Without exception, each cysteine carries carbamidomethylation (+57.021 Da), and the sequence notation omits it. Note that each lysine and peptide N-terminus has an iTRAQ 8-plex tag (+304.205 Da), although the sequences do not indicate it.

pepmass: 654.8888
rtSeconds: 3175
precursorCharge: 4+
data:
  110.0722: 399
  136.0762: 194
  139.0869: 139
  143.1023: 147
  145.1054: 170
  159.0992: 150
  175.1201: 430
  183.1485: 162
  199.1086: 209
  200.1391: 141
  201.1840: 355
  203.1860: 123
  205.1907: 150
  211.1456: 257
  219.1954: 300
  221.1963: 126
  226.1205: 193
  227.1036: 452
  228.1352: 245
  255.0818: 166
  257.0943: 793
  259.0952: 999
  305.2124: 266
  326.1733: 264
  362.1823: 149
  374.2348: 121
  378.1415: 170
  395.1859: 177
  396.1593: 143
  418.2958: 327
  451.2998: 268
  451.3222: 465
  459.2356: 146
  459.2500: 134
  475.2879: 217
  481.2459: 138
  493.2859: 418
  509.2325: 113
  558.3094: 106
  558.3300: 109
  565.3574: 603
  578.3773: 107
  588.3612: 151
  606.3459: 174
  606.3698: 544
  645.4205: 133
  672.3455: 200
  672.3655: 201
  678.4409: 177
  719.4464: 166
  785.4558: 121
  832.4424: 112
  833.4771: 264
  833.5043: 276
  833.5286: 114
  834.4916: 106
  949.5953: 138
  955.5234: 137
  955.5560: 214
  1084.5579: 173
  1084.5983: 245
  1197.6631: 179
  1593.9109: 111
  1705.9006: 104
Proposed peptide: STIINLLDPAPEVSALINK [probable]
Modified residues: only the fixed ones
Theoretical neutral mass: 2615.5359 Da
Mass error: -3.8 ppm
Explained intensity: 24%
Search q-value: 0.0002
From protein: 1-phosphatidylinositol 4-kinase (PI4KA, A0ABI8ADM1)
Position in protein: 892-910
Observed mass: 2615.526 Da
Marked peaks: 451.3222 y1 | 565.3574 y2 | 678.4409 y3 | 949.5953 y6 | 493.2859 b2 | 606.3698 b3 | 719.4464 b4 | 833.5043 b5 | 475.2879 b2-H2O | 588.3612 b3-H2O | 578.3773 a3 | 305.2124 tag ion

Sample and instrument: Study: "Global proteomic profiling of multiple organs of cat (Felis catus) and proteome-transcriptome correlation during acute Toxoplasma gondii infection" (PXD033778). Taxonomy: Felis catus. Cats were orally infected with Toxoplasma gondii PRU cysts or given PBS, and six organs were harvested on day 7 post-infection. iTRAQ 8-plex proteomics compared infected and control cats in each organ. Sample conditions: time: 7 days post-infection. Digestion enzyme: trypsin. Data were collected on TripleTOF 5600.